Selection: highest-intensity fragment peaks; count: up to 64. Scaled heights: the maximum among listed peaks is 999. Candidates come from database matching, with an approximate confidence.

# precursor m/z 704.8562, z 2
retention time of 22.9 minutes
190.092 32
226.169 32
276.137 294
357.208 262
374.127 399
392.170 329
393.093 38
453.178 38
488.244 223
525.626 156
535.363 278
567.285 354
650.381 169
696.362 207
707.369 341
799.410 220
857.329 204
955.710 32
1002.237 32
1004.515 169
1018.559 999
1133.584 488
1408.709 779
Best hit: FQDPAEADKLFK (very likely)
Modifications: none
Formula: C65H97N15O20
Precursor mass error: -4.0 ppm
Matched intensity: 59%
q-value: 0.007
Precursor neutral mass: 1407.698 Da
Stretches of unproven order: F1-Q2, P4-A7, K9-K12
Explained peaks: 1018.559 = y9; 1408.709 = parent; 1133.584 = y10; 567.285 = y10²⁺; 276.137 = b2; 535.363 = y4; 857.329 = b8-NH3; 650.381 = y5

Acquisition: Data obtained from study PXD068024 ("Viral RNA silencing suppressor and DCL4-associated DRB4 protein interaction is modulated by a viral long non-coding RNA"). Organism of origin: Nicotiana benthamiana. Recorded for this sample: material: leaf; treatment: TurboID-EYFP-p14 (bait); extract: streptavidin enrichment of biotinylated proteins; dose: 200 µM biotin; time: 40 h post-infiltration plus 6 h biotin; method: timsTOF Pro 2, DDA. The proteins underwent trypsin digestion.